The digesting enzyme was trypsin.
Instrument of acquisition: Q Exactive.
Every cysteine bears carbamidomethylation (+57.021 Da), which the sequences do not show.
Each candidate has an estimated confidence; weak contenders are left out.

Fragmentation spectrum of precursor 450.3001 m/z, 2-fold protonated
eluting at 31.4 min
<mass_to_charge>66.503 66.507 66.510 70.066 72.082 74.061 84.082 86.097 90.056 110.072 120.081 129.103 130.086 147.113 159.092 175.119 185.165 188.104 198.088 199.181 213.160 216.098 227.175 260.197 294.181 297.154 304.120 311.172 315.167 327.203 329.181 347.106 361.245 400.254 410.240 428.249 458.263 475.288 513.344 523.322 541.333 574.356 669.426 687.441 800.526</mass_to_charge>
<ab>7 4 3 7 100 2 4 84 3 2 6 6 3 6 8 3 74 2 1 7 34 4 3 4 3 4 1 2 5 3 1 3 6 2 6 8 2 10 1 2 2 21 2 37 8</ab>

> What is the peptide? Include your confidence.
VLIVNTLK (0.99)

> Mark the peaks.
{"72.08": "immonium V", "74.06": "immonium T", "84.08": "immonium K-NH3", "86.10": "immonium L/I", "129.10": "y(1)-H2O+", "130.09": "y(1)-NH3+", "147.11": "y(1)+", "185.17": "a(2)+", "188.10": "int NT-CO", "198.09": "int NT-H2O", "199.18": "int LI-CO", "213.16": "b(2)+", "216.10": "int NT", "227.18": "int LI", "260.20": "y(2)+", "297.15": "int VNT-H2O", "311.17": "int NTL-H2O", "315.17": "int VNT", "327.20": "int IVN", "329.18": "int NTL", "361.25": "y(3)+", "428.25": "int IVNT", "458.26": "y(4)-NH3+", "475.29": "y(4)+", "574.36": "y(5)+", "669.43": "y(6)-H2O+", "687.44": "y(6)+", "800.53": "y(7)+"}

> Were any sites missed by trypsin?
No, none.

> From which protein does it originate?
Inner membrane protein YqiK (MXAN_3571, Q1D6G2), residues 38 to 45.